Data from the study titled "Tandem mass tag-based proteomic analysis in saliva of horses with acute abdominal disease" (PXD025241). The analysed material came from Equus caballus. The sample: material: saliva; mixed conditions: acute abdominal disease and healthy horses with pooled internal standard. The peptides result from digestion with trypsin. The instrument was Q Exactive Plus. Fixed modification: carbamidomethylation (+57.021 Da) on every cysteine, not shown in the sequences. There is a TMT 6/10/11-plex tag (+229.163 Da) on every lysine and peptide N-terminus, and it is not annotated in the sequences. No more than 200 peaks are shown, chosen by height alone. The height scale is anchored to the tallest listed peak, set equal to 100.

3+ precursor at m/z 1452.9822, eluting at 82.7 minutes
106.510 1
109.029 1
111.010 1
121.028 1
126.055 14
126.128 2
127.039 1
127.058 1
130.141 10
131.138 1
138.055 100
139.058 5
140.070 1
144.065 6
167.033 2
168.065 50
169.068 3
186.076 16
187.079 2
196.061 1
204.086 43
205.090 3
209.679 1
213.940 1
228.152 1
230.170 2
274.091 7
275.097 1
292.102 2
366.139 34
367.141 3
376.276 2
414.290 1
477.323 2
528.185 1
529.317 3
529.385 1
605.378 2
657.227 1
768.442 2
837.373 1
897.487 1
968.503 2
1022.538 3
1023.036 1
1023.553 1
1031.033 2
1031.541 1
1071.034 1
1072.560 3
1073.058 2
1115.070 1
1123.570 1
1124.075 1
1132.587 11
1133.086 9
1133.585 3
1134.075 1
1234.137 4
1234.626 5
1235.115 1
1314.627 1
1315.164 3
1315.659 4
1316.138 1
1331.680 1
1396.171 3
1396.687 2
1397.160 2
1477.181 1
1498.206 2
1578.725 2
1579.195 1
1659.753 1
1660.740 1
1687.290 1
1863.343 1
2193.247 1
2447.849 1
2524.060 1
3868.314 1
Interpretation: ALDNSSLYAEYQTK, glycosylated (about 2296 Da of glycan, composition uncertain) [probable]
Observed mass: 4355.925 Da
Fragment ions: 126.128 (reporter), 130.141 (reporter), 131.138 (reporter), 138.055 (HexNAc fragment oxonium), 139.058 (HexNAc fragment oxonium isotope), 144.065 (HexNAc fragment oxonium), 168.065 (HexNAc-2H2O oxonium), 169.068 (HexNAc-2H2O oxonium isotope), 186.076 (HexNAc-H2O oxonium), 187.079 (HexNAc-H2O oxonium isotope), 204.086 (HexNAc oxonium), 205.090 (HexNAc oxonium isotope), 230.170 (intact tag), 366.139 (HexHexNAc oxonium), 367.141 (HexHexNAc oxonium isotope), 376.276 (y1+), 477.323 (y2+), 529.317 (b3+), 605.378 (y3+), 768.442 (y4+), 897.487 (y5+), 1031.033 (Y0++), 1031.541 (Y0++ isotope), 1132.587 (Y1++), 1133.086 (Y1++ isotope), 1133.585 (Y1++ 2nd isotope), 1234.137 (Y2++), 1315.164 (Y3++), 1315.659 (Y3++ isotope), 1396.171 (Y4++)